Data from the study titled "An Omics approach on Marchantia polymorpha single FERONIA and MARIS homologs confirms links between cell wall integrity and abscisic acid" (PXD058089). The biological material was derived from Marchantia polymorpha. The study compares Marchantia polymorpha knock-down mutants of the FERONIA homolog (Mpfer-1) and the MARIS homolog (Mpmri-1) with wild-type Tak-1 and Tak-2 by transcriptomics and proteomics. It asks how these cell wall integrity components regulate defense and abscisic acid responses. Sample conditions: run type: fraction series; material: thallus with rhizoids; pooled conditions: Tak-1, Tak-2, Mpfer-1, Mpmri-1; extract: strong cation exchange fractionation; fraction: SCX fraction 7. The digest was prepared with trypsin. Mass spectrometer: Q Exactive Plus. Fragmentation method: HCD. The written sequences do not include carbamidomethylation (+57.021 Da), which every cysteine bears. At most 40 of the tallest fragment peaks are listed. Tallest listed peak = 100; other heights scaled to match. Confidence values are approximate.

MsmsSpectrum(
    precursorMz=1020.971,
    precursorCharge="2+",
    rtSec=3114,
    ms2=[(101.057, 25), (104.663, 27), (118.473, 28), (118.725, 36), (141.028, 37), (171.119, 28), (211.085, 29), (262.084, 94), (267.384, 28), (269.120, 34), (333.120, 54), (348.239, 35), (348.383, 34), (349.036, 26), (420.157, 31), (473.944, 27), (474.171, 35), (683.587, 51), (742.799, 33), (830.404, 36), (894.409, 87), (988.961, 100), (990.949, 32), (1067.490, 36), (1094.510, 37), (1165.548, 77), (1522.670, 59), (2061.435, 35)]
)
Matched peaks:
- y7+, 894.409
- y9+, 1094.510
- y10+, 1165.548
- b2+, 262.084
- b3+, 333.120
- b4+, 420.157
- parent-CH4SO++, 988.961
Putative IDs:
1) NM[Oxidation]ASVEEVATVHNM[Oxidation]SYVK - highly likely
Backbone bonds with an ion: 6 of 17 | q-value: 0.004 | Observed mass: 2039.927 Da | Residues whose order the peaks leave open: N1-M2, V5-V8, T10-V11, H12-K18